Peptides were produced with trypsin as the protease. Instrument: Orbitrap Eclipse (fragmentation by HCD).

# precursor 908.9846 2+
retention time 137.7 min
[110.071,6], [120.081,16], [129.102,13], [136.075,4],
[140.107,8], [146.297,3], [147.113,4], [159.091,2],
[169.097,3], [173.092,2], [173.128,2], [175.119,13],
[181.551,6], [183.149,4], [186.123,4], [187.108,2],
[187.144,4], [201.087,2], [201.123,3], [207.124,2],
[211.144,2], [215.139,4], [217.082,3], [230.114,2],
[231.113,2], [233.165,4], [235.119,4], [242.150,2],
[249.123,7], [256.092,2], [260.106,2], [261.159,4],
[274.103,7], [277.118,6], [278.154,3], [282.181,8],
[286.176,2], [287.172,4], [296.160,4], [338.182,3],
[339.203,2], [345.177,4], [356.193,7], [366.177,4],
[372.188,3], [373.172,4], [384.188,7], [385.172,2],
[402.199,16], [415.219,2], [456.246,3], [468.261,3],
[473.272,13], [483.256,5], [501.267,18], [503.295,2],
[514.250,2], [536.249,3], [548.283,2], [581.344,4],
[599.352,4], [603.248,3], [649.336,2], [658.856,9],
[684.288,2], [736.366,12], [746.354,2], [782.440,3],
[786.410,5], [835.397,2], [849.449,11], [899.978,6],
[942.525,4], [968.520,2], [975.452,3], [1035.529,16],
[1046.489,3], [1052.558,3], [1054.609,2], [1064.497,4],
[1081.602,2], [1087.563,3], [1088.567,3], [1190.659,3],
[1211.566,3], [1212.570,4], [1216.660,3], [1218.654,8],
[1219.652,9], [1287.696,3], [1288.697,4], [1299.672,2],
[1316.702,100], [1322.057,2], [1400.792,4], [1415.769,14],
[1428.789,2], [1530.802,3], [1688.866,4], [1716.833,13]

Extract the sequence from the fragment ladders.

Precursor m/z = 908.9846, charge = 2+, neutral mass = 1815.955 Da.

We read the y series from the C-terminus, starting from water plus a proton (19.018):
y1 175.119: +156.101 = R
y 536.249: +361.130 = residues not identified by this step
y 649.336: +113.087 = L/I
y 736.366: +87.030 = S
y 849.449: +113.083 = L/I
y 1035.529: +186.080 = W
y 1219.652: +184.123 = a gap that could be A + L/I
y 1316.702: +97.050 = P
y 1415.769: +99.067 = V
y 1530.802: +115.033 = D
y 1688.866: +158.064 = a gap that could be A + S, or G + T
From the last y ion to the intact peptide (MH+): 128.10 = K

Starting from a proton (1.007), the b series reads from the N-terminus:
b2 186.123: +185.116 = a gap that could be G + K
b3 287.172: +101.049 = T
b4 402.199: +115.027 = D
b5 501.267: +99.068 = V
b 782.440: +281.173 = residues not identified by this step
b 968.520: +186.080 = W
b 1081.602: +113.082 = L/I

Across the two ladders, b 186.123 to the complement of y 1688.866: 57.02 = G

Reading, N- to C-terminus: KGTDVP[gap 184.123]WLSL[gap 361.130]R (unresolved stretches are given as masses). L is written for L/I.

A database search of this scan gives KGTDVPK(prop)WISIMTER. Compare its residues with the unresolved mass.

184.123: K(prop), 184.121 by calculation
361.130: MTE, 361.131 by calculation
The whole peptide comes to 1815.955 Da, against 1815.955 measured.

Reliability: 90%
Ion assignments: y1 (175.119) | y4 (536.249) | y5 (649.336) | y6 (736.366) | y7 (849.449) | y8 (1035.529) | y9 (1219.652) | y10 (1316.702) | y10^2 (658.856) | y11 (1415.769) | y12 (1530.802) | y14 (1688.866) | b2 (186.123) | b3 (287.172) | b4 (402.199) | b5 (501.267) | b7 (782.440) | b8 (968.520) | b9 (1081.602) | y10-17 (1299.672) | b2-17 (169.097) | b4-18 (384.188) | b4-17 (385.172) | b5-18 (483.256) | a5 (473.272) | precursor-18^2 (899.978) | IS-28 internal (173.128) | IS internal (201.123) | TD internal (217.082) | GTD-18 internal (256.092) | GTD internal (274.103) | PK(prop) internal (282.181) | GTDV internal (373.172) | PK(prop)W internal (468.261) | PK(prop)WI internal (581.344) | immonium W (159.091)